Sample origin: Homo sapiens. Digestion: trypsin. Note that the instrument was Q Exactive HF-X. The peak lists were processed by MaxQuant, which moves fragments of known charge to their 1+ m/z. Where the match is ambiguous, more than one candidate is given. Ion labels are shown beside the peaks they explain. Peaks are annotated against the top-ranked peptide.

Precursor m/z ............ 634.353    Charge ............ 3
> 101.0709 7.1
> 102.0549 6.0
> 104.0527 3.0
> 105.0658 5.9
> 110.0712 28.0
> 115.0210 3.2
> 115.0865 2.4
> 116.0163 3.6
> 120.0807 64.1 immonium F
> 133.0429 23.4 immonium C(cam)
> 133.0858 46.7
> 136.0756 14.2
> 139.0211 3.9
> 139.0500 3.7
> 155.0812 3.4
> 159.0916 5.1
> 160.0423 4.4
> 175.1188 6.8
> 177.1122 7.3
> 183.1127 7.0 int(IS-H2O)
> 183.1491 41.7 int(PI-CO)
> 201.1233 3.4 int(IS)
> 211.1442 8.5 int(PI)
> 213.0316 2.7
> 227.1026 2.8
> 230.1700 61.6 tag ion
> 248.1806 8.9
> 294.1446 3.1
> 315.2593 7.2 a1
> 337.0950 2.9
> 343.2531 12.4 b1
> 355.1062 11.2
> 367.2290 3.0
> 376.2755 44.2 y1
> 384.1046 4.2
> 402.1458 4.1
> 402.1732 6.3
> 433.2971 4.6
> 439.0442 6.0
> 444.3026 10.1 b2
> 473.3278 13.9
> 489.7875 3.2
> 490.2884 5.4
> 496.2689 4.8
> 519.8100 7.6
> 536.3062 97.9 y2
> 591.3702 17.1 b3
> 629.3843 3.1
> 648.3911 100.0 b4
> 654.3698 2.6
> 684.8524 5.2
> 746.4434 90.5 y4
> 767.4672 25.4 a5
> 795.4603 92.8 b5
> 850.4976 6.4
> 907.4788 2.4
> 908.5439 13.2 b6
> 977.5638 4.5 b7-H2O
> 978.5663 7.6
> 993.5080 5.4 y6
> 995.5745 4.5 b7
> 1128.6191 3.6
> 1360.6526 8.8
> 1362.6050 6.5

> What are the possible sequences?
(tmt)-ITFGFISC(cam)PIC(cam)K(tmt), 0.99

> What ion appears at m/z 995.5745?
The signal at m/z 995.5745 corresponds to b7, namely the first 7 residues (ITFGFIS), charge 1+.

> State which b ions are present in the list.
b1, b2, b3, b4, b5, b6 and b7.

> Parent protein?
E3 ubiquitin-protein ligase MYCBP2 (MYCBP2, O75592), residues 4468 to 4479.

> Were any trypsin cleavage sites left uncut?
The peptide contains none.